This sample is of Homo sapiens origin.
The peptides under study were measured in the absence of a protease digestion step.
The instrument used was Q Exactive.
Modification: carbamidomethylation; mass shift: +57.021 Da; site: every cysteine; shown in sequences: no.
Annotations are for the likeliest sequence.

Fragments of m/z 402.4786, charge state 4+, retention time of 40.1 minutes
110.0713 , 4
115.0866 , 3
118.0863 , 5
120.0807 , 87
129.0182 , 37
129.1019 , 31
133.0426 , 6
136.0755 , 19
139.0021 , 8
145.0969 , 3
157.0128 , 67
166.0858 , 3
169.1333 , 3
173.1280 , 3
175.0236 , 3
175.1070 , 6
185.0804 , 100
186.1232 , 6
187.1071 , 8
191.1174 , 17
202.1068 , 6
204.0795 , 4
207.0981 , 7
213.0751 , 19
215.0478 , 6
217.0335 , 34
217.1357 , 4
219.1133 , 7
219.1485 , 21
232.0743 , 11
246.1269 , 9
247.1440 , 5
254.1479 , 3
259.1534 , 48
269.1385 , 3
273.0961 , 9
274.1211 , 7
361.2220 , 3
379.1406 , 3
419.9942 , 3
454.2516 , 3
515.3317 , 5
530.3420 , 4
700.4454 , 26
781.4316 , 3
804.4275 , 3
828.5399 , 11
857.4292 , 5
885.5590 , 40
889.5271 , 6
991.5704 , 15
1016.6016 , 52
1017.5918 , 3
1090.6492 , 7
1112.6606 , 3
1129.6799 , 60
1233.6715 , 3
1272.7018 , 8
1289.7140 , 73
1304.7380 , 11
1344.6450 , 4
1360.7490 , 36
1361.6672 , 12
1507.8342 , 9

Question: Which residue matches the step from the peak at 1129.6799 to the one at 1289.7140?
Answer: The two peaks differ by 160.0341; this matches cysteine (C) with carbamidomethylation, residue mass 160.0306.

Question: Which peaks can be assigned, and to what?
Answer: 530.3420 [y4], 700.4454 [y6], 828.5399 [y7], 885.5590 [y8], 1016.6016 [y9], 1129.6799 [y10], 1289.7140 [y11], 1360.7490 [y12], 454.2516 [y12^3+], 1507.8342 [y13], 247.1440 [b2], 129.1019 [y1-18], 1112.6606 [y10-17], 1272.7018 [y11-17], 219.1485 [a2], 186.1232 [int. GK], 191.1174 [int. FA-28], 204.0795 [int. AC-28], 219.1133 [int. FA], 232.0743 [int. AC], 246.1269 [int. CL-28], 274.1211 [int. CL], 379.1406 [int. FAC], 120.0807 [immonium F], 133.0426 [immonium C(cam)]

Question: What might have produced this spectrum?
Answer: VFACLMGKGLNRIK
Posterior probability: 99%

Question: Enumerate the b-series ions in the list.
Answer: b2.

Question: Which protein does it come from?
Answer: Plastin-1 (PLS1, Q14651), residues 616 to 629.